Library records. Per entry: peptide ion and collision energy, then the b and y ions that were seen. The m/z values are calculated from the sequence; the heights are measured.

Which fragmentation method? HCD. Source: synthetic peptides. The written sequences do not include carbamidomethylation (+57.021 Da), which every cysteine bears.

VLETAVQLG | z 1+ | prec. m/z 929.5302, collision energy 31
189.123 4 y2
213.160 35 b2
317.182 19 y3
342.202 29 b3
416.250 3 y4
443.250 20 b4
514.287 100 b5
613.356 39 b6
741.414 19 b7
854.498 13 b8

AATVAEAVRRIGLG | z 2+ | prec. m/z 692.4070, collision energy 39
143.081 38 b2
189.123 14 y2
244.129 100 b3
246.145 5 y3
343.198 23 b4
414.235 5 b5
421.272 45 y8(2+)
513.296 9 b10(2+)
515.330 21 y5
521.312 7 y10(2+)
570.846 10 y11(2+)
598.349 12 b12(2+)
621.370 18 y12(2+)
656.888 6 y13(2+)
841.537 7 y8
970.579 9 y9
1025.585 30 b10
1041.616 15 y10
1140.685 6 y11

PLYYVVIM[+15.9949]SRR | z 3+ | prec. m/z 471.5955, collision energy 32
175.119 22 y1
211.144 49 b2
374.207 9 b3
389.224 4 y6(2+)
418.252 4 y3
438.758 13 y7(2+)
520.289 36 y8(2+)
537.271 2 b4
601.821 100 y9(2+)
658.363 51 y10(2+)
678.372 2 y5
777.440 4 y6
876.508 2 y7

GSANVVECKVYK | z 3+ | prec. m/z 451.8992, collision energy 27
145.061 37 b2
147.113 17 y1
216.098 3 b3
310.176 20 y2
330.141 2 b4
349.189 15 y5(2+)
409.245 10 y3
413.710 16 y6(2+)
429.209 4 b5
463.244 70 y7(2+)
512.778 51 y8(2+)
528.278 2 b6
537.340 5 y4
569.800 83 y9(2+)
605.318 100 y10(2+)
648.834 6 y11(2+)
697.370 29 y5
826.413 58 y6
925.481 67 y7
1024.550 8 y8